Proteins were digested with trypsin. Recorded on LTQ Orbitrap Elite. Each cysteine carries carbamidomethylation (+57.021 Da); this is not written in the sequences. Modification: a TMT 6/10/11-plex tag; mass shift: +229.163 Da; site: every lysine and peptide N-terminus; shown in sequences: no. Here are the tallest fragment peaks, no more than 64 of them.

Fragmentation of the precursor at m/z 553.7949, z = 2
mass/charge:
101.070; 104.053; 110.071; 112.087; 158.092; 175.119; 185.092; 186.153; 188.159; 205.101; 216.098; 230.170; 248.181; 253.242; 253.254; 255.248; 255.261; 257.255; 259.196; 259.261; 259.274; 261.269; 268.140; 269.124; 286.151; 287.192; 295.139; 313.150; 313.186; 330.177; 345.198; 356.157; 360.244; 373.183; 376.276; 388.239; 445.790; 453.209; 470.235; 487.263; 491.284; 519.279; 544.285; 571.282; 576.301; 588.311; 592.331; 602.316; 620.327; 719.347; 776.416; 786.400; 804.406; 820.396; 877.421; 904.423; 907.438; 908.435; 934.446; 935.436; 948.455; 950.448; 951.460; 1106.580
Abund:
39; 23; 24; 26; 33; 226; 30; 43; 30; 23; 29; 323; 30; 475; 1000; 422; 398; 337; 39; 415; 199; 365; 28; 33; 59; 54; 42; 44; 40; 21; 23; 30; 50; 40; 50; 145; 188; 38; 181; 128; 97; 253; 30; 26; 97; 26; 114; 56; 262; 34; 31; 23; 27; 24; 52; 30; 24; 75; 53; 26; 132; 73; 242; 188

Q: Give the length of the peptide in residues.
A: It has 8 residues.

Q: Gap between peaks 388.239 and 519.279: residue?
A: A gap of 131.040 fits methionine (M), residue mass 131.040.

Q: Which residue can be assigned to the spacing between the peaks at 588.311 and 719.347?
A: Measured gap 131.036 versus residue mass 131.040: a match to methionine (M).

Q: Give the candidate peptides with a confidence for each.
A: {"GTMTPSQR": 0.99}

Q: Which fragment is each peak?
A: 175.119 [y1]; 487.263 [y4]; 588.311 [y5]; 719.347 [y6]; 820.396 [y7]; 287.192 [b1]; 388.239 [b2]; 519.279 [b3]; 620.327 [b4]; 804.406 [b6]; 158.092 [y1-17]; 286.151 [y2-17]; 373.183 [y3-17]; 470.235 [y4-17]; 571.282 [y5-17]; 602.316 [b4-18]; 786.400 [b6-18]; 259.196 [a1]; 360.244 [a2]; 491.284 [a3]; 592.331 [a4]; 776.416 [a6]; 1106.580 [parent]; 295.139 [int PSQ-18]; 313.150 [int PSQ]; 101.070 [imm Q]; 104.053 [imm M]; 112.087 [imm R-17]; 230.170 [whole tag]

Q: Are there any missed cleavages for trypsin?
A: None present.

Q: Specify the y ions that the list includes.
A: y1, y4, y5, y6 and y7.